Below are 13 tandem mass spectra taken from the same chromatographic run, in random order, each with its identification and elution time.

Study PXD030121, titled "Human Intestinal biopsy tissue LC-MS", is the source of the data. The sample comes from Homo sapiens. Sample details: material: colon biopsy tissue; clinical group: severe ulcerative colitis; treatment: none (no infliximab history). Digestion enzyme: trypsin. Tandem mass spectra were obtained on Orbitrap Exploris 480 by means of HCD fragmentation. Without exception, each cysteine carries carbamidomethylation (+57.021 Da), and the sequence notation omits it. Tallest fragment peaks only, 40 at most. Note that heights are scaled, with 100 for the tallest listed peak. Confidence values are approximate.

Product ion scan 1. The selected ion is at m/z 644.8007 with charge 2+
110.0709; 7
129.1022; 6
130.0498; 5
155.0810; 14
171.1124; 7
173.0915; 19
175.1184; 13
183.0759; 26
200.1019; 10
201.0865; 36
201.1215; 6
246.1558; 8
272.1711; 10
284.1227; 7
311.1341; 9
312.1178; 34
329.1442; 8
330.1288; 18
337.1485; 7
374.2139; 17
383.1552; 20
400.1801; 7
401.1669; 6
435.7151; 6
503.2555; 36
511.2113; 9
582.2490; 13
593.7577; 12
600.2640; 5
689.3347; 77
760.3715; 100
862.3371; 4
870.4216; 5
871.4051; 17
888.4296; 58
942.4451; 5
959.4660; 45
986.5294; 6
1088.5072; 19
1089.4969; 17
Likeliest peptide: EAEAQAWEQAR [0.99]
Annotation:
  175.1184 y1
  246.1558 y2
  374.2139 y3
  503.2555 y4
  689.3347 y5
  760.3715 y6
  888.4296 y7
  959.4660 y8
  1088.5072 y9
  201.0865 b2
  330.1288 b3
  401.1669 b4
  600.2640 b6
  870.4216 y7-H2O
  871.4051 y7-NH3
  435.7151 y7-H2O++
  942.4451 y8-NH3
  183.0759 b2-H2O
  312.1178 b3-H2O
  383.1552 b4-H2O
  511.2113 b5-H2O
  582.2490 b6-H2O
  173.0915 a2
  200.1019 int(AQ)
  311.1341 int(EAQ-H2O)
  329.1442 int(EAQ)
  400.1801 int(AEAQ)
tR = 17.5 min

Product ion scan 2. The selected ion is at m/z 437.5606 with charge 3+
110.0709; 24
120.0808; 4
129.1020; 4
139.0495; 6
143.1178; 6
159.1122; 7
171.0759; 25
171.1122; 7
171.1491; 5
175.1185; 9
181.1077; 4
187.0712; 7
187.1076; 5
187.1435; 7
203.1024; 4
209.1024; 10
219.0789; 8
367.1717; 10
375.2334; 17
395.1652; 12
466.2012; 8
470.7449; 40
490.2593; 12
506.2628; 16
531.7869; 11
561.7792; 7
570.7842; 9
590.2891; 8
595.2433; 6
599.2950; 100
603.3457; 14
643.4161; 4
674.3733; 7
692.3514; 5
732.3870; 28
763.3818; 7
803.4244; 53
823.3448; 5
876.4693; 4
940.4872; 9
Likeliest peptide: LGEAHAELDSLR [0.99]
Annotation:
  175.1185 y1
  375.2334 y3
  490.2593 y4
  603.3457 y5
  732.3870 y6
  803.4244 y7
  940.4872 y8
  470.7449 y8++
  506.2628 y9++
  570.7842 y10++
  599.2950 y11++
  171.1122 b2
  561.7792 y10-H2O++
  590.2891 y11-H2O++
  143.1178 a2
  181.1077 int(AH-CO)
  187.0712 int(GE)
  209.1024 int(AH)
  395.1652 int(GEAH)
  110.0709 immonium H
tR = 24.6 min

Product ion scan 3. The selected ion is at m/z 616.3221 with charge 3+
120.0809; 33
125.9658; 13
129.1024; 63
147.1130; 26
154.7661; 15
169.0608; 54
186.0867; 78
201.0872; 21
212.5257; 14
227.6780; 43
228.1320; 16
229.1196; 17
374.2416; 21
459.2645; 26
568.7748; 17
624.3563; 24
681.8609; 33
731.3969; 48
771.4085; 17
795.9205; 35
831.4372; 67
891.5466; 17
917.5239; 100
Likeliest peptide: GQAEVDAMKPWLFNIK [0.99]
Annotation:
  147.1130 y1
  374.2416 y3
  917.5239 y7
  459.2645 y7++
  624.3563 y10++
  681.8609 y11++
  731.3969 y12++
  795.9205 y13++
  831.4372 y14++
  186.0867 b2
  129.1024 y1-H2O
  169.0608 b2-NH3
  201.0872 int(AE)
  228.1320 int(NI)
  229.1196 int(EV)
  120.0809 immonium F
tR = 73.2 min

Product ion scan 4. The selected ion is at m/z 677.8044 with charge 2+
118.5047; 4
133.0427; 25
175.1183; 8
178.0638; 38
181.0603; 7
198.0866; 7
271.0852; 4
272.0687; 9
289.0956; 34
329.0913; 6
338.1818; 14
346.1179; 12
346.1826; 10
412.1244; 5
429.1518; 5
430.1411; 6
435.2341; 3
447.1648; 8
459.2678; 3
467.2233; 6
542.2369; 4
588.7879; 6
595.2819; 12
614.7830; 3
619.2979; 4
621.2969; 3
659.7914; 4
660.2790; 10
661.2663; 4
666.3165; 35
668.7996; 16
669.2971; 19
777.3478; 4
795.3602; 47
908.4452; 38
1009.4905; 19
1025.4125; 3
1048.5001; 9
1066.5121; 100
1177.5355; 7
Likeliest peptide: CQGTLEAQEYR [0.99]
Annotation:
  175.1183 y1
  338.1818 y2
  467.2233 y3
  595.2819 y4
  666.3165 y5
  795.3602 y6
  908.4452 y7
  1009.4905 y8
  1066.5121 y9
  289.0956 b2
  346.1179 b3
  447.1648 b4
  777.3478 y6-H2O
  1048.5001 y9-H2O
  1177.5355 y10-NH3
  588.7879 y10-H2O++
  271.0852 b2-H2O
  272.0687 b2-NH3
  329.0913 b3-NH3
  429.1518 b4-H2O
  430.1411 b4-NH3
  542.2369 b5-H2O
  133.0427 a1
  668.7996 precursor-H2O++
  669.2971 precursor-NH3++
tR = 14.5 min

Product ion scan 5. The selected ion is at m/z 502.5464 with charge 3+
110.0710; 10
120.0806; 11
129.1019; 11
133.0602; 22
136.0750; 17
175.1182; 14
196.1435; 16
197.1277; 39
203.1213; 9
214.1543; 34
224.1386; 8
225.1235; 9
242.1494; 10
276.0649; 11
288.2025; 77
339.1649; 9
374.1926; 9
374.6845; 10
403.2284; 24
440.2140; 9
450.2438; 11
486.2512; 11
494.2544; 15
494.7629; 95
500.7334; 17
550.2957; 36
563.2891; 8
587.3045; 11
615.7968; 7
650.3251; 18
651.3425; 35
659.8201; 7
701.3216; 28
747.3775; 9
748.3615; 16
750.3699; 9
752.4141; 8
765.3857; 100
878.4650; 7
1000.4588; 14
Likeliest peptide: DCMVSYYHFQR [0.99]
Annotation:
  175.1182 y1
  450.2438 y3
  587.3045 y4
  750.3699 y5
  1000.4588 y7
  500.7334 y7++
  615.7968 y9++
  276.0649 b2
  110.0710 immonium H
  120.0806 immonium F
  136.0750 immonium Y
tR = 35.5 min

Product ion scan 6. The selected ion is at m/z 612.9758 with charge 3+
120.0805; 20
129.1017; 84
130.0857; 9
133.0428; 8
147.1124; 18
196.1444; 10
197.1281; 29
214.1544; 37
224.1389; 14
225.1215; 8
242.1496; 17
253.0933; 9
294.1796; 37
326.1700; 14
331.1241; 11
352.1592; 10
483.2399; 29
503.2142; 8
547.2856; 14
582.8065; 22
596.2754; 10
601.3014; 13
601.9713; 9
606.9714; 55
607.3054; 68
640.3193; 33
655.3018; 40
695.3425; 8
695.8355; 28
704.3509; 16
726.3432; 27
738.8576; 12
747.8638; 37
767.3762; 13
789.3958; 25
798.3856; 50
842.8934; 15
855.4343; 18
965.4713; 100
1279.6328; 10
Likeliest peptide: QLTSQDAKPTCLAEFK [0.99]
Annotation:
  147.1124 y1
  294.1796 y2
  767.3762 y6
  965.4713 y8
  483.2399 y8++
  547.2856 y9++
  582.8065 y10++
  1279.6328 y11
  640.3193 y11++
  704.3509 y12++
  747.8638 y13++
  798.3856 y14++
  242.1496 b2
  129.1017 y1-H2O
  130.0857 y1-NH3
  695.3425 y12-H2O++
  695.8355 y12-NH3++
  738.8576 y13-H2O++
  224.1389 b2-H2O
  225.1215 b2-NH3
  326.1700 b3-NH3
  655.3018 b6-H2O
  726.3432 b7-H2O
  214.1544 a2
  606.9714 precursor-H2O+++
  607.3054 precursor-NH3+++
  331.1241 int(SQD)
  120.0805 immonium F
  133.0428 immonium C(cam)
tR = 34.0 min

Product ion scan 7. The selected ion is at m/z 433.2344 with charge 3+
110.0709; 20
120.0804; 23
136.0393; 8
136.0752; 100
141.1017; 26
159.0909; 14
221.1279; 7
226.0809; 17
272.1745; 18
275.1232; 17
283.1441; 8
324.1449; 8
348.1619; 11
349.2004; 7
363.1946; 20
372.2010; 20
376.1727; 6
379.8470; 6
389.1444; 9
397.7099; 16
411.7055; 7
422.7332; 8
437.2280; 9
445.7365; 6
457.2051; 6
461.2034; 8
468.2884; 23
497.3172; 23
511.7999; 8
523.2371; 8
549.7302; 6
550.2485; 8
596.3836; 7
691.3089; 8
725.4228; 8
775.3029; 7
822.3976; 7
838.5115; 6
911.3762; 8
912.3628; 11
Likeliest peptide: MGSSPLEVPKPR [0.99]
Annotation:
  272.1745 y2
  497.3172 y4
  596.3836 y5
  725.4228 y6
  838.5115 y7
  468.2884 y8++
  511.7999 y9++
tR = 27.2 min

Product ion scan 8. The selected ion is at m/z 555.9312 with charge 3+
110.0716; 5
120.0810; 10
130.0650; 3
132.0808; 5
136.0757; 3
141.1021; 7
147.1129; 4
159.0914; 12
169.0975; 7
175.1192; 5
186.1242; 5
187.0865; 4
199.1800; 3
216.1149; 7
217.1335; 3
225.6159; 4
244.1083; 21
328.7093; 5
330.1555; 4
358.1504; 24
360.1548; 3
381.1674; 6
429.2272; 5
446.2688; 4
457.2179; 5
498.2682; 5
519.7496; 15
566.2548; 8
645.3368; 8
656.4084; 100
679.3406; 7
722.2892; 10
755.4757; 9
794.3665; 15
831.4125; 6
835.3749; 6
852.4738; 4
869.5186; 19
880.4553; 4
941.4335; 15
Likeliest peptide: HGWPEDIWFHVDK [0.99]
Annotation:
  147.1129 y1
  498.2682 y4
  645.3368 y5
  831.4125 y6
  381.1674 b3
  722.2892 b6
  835.3749 b7
  110.0716 immonium H
  120.0810 immonium F
  159.0914 immonium W
tR = 61.7 min

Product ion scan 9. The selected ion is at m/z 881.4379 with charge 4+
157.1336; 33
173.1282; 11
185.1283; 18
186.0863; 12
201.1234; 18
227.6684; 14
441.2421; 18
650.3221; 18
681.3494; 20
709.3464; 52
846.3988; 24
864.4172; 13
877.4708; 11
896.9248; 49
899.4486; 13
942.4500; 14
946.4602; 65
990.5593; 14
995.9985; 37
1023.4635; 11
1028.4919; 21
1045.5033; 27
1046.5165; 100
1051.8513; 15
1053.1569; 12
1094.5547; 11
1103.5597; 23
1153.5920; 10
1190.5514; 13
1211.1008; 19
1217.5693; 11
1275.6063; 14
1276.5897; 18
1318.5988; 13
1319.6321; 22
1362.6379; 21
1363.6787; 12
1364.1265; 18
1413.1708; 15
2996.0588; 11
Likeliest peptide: AIGQAGSLTSSEDTLTVVTADHSHVFTFGGYTPR [0.90]
Annotation:
  650.3221 y6
  1045.5033 y9
  846.3988 y15++
  896.9248 y16++
  946.4602 y17++
  995.9985 y18++
  1046.5165 y19++
  1153.5920 y21++
  1211.1008 y22++
  1275.6063 y23++
  1362.6379 y25++
  1413.1708 y26++
  942.4500 y26+++
  1051.8513 y30+++
  185.1283 b2
  441.2421 b5
  1217.5693 b13
  1318.5988 b14
  1363.6787 b27++
  1028.4919 y9-NH3
  1094.5547 y20-NH3++
  681.3494 b8-NH3
  157.1336 a2
  173.1282 int(SL-CO)
  186.0863 int(GQ)
  201.1234 int(SL)
tR = 73.6 min

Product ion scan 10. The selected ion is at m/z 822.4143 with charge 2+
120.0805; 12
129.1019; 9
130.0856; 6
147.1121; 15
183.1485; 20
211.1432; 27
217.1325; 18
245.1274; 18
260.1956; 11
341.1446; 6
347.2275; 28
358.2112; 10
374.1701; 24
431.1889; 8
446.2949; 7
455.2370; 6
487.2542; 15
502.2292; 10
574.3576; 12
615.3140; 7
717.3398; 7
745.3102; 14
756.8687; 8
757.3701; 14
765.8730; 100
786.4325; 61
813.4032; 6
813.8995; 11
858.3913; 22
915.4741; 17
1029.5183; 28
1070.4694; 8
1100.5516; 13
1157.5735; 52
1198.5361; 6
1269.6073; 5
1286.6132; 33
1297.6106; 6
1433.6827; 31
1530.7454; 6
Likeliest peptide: IPFEGANEPDQVSLK [0.99]
Annotation:
  147.1121 y1
  260.1956 y2
  347.2275 y3
  446.2949 y4
  574.3576 y5
  786.4325 y7
  915.4741 y8
  1029.5183 y9
  1100.5516 y10
  1157.5735 y11
  1286.6132 y12
  1433.6827 y13
  717.3398 y13++
  1530.7454 y14
  765.8730 y14++
  211.1432 b2
  358.2112 b3
  487.2542 b4
  615.3140 b6
  858.3913 b8
  1070.4694 b10
  1198.5361 b11
  1297.6106 b12
  129.1019 y1-H2O
  130.0856 y1-NH3
  756.8687 y14-H2O++
  183.1485 a2
  1269.6073 a12
  813.4032 precursor-H2O++
  813.8995 precursor-NH3++
  217.1325 int(PF-CO)
  245.1274 int(PF)
  341.1446 int(NEP)
  374.1701 int(PFE)
  431.1889 int(PFEG)
  502.2292 int(PFEGA)
  120.0805 immonium F
  757.3701 y14-H2O++ M+1
tR = 47.7 min

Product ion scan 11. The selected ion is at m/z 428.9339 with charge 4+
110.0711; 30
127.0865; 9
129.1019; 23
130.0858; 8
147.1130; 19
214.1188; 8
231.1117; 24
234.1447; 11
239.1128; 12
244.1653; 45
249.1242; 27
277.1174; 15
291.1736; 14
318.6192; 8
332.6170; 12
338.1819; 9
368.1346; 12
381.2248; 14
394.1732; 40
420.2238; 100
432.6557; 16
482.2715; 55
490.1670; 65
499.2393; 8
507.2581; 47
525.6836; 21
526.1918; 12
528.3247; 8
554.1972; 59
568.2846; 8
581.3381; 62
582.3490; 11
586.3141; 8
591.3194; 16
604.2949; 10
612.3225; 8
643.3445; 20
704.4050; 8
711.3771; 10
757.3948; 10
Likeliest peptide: HNCDHAEDAGVICSK [0.99]
Annotation:
  147.1130 y1
  234.1447 y2
  394.1732 y3
  507.2581 y4
  332.6170 b5++
  368.1346 b6++
  432.6557 b7++
  490.1670 b8++
  525.6836 b9++
  554.1972 b10++
  129.1019 y1-H2O
  130.0858 y1-NH3
  110.0711 immonium H
tR = 7.5 min

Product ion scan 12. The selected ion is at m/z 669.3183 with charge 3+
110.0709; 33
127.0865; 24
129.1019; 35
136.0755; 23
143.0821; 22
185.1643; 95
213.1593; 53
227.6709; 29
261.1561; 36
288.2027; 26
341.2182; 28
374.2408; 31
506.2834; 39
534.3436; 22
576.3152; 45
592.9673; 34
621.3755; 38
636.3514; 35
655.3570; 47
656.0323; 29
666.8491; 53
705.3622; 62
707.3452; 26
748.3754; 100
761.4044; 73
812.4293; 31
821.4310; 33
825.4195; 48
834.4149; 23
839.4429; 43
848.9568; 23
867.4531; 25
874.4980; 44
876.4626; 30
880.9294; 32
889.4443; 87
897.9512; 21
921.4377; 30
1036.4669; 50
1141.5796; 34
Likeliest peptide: LIHGLSMSMDSEEAMINK [0.99]
Annotation:
  261.1561 y2
  374.2408 y3
  576.3152 y5
  705.3622 y6
  834.4149 y7
  921.4377 y8
  1036.4669 y9
  534.3436 b5
  621.3755 b6
  839.4429 b8
  129.1019 y1-H2O
  821.4310 b8-H2O
  110.0709 immonium H
tR = 53.3 min

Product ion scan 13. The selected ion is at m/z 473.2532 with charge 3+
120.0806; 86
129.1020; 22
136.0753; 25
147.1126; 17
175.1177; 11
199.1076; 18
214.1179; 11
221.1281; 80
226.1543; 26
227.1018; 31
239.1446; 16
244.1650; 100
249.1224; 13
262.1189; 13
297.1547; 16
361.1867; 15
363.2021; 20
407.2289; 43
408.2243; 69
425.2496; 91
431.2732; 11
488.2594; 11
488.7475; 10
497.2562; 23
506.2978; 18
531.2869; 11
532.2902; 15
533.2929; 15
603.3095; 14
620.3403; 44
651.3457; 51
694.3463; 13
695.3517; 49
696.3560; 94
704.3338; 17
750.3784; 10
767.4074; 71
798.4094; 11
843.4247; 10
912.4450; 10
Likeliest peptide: KPAQPEFNVYPK [0.99]
Annotation:
  147.1126 y1
  244.1650 y2
  407.2289 y3
  506.2978 y4
  620.3403 y5
  767.4074 y6
  497.2562 y8++
  226.1543 b2
  425.2496 b4
  651.3457 b6
  798.4094 b7
  129.1020 y1-H2O
  603.3095 y5-NH3
  750.3784 y6-NH3
  488.7475 y8-NH3++
  408.2243 b4-NH3
  199.1076 int(PE-CO)
  214.1179 int(NV)
  227.1018 int(PE)
  262.1189 int(FN)
  297.1547 int(PAQ)
  361.1867 int(FNV)
  120.0806 immonium F
  136.0753 immonium Y
tR = 26.6 min